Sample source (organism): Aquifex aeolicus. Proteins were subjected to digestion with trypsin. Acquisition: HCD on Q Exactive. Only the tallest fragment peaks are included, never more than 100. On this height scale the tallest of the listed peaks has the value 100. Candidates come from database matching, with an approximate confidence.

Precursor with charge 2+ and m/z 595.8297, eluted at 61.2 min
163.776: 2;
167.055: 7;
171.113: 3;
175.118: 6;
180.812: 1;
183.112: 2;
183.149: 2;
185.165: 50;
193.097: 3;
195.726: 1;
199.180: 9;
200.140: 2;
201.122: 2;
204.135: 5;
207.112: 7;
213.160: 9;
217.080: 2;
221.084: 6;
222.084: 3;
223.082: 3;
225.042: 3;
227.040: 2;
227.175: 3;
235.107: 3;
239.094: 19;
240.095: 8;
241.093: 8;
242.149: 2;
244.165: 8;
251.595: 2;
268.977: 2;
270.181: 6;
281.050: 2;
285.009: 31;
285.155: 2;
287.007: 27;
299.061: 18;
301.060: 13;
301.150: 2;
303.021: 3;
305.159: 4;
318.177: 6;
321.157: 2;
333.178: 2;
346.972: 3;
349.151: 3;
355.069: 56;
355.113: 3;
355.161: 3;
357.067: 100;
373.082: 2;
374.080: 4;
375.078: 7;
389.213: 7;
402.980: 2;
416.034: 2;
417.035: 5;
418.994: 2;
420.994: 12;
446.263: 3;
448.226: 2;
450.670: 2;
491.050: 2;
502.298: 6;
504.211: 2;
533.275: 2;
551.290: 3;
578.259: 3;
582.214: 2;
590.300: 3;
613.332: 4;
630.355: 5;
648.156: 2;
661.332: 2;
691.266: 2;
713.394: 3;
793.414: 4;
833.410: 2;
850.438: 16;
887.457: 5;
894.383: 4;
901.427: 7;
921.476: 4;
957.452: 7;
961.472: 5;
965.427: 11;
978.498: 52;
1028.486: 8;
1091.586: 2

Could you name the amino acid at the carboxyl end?
That is lysine (K).

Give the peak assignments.
978.498: y10, 185.165: a2, 850.438: y8, 213.160: b2, 389.213: y4, 270.181: b3, 318.177: y3, 502.298: y5, 961.472: y10-NH3, 630.355: y6, 204.135: y2, 921.476: y9, 613.332: y6-NH3, 793.414: y7, 349.151: int. GYQ, 1091.586: y11, 301.150: y3-NH3, 242.149: int. IGA, 833.410: y8-NH3

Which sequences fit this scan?
VIGAGYQLANGK [confident, 99%]

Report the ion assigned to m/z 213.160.
At m/z 213.160: b2, corresponding to the first 2 residues (VI), charge 1+.

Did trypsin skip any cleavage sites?
No, none.

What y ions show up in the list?
y2, y3, y4, y5, y6, y7, y8, y9, y10 and y11.

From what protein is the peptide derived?
Fructose-1,6-bisphosphate aldolase/phosphatase (fbp, O67659), residues 291 to 302.